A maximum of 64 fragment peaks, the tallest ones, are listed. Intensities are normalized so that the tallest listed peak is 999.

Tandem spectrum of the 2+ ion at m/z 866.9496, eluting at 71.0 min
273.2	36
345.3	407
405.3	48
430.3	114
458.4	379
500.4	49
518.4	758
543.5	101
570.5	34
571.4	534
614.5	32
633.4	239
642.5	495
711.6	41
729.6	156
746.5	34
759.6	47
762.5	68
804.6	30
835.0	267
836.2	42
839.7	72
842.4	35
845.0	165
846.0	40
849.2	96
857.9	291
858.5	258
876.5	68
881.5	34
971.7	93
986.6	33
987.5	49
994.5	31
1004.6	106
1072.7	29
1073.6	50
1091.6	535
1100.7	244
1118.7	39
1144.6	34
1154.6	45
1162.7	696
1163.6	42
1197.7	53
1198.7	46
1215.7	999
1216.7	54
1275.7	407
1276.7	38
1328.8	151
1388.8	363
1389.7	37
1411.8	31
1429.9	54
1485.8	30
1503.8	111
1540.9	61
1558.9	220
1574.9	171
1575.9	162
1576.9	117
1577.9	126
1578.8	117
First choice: (+229.16)-DLLASQNEDLTER - 99%
Chemical formula: C69[13C]4H122N19[15N]O28
Calculated monoisotopic mass: 1731.8842 Da
Error: +0.3 ppm
Cleavages seen: 12 of 12
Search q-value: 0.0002
Source protein: Protein SLX4IP (SLX4IP, Q5VYV7)
Position in protein: 126-138
Taxon: Homo sapiens
Measured neutral mass: 1731.885 Da
Ion assignments:
y3 +TER	405.3
y4 +L	518.4
y5 +D	633.4
y6 +E	762.5
y7 +N	876.5
y8 +Q	1004.6
y9 +S	1091.6
y10 +A	1162.7
y11 +L	1275.7
y12 +L	1388.8
b1 +(+229.16)-D	345.3
b2 +L	458.4
b3 +L	571.4
b4 +A	642.5
b5 +S	729.6
b7 +QN	971.7
b8 +E	1100.7
b9 +D	1215.7
b10 +L	1328.8
b11 +T	1429.9
b12 +E	1558.9
y4-18	500.4
y8-18	986.6
y8-17	987.5
y9-18	1073.6
y10-18	1144.6
b5-18	711.6
b6-18	839.7
b9-18	1197.7
b11-18	1411.8
b12-18	1540.9
a2	430.3
a3	543.5
a4	614.5
a8	1072.7
p-18^2	857.9
y10 M+1	1163.6
b9 M+1	1216.7
y11 M+1	1276.7
y12 M+1	1389.7

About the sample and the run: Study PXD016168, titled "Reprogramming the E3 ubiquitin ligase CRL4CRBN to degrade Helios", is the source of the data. Organism(s): Homo sapiens. Experimental condition: run type: fraction series; strain: Jurkat; material: cells; health: T-cell acute lymphoblastic leukemia cell line; time: 4 hours; tmt channels: vehicle (DMSO) x3, ALV1 1 µM, ALV2 1 µM; fraction: 18. The digesting enzyme was trypsin. Precursors were fragmented using CID; instrument: Orbitrap Fusion Lumos. Fragment m/z values are accurate only to about 0.5.